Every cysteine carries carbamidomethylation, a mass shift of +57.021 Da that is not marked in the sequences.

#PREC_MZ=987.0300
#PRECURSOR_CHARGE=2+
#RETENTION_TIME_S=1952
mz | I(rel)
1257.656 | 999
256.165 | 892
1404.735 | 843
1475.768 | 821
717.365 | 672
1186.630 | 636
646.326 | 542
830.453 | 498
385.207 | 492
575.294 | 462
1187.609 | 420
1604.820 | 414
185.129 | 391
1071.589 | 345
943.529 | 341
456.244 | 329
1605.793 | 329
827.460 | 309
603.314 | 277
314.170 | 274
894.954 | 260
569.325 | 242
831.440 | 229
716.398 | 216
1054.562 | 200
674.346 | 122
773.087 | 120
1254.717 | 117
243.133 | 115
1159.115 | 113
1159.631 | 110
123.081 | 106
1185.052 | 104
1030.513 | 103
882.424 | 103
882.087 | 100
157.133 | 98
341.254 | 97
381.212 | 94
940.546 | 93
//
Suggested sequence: IAALQ(deam)AFADQLIAAGHYAK, 0.99
Chemical formula: C91H141N23O26 | Monoisotopic mass: 1972.0418 Da | Error: +1.8 ppm | Explained intensity: 76% | Protein: Spectrin alpha chain, non-erythrocytic 1 (SPTAN1, Q13813) | Organism: Homo sapiens | Neutral mass: 1972.045 Da | Order not shown by the fragments: I1-A2, G15-H16, Y17-K19
Peak assignments: [(157.133, "a2"), (185.129, "b2"), (243.133, "int(LQ(deam))"), (256.165, "b3"), (314.170, "int(ALQ(deam))"), (381.212, "y3"), (385.207, "int(AALQ(deam))"), (569.325, "b6"), (575.294, "y5"), (646.326, "y6"), (716.398, "b7"), (717.365, "y7"), (830.453, "y8"), (894.954, "y17++"), (943.529, "y9"), (1030.513, "b10"), (1054.562, "y10-NH3"), (1071.589, "y10"), (1186.630, "y11"), (1257.656, "y12"), (1404.735, "y13"), (1475.768, "y14"), (1604.820, "y15")]

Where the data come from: Organism(s): Homo sapiens. Digestion of the proteins employed trypsin. For these spectra the fragmentation method was HCD.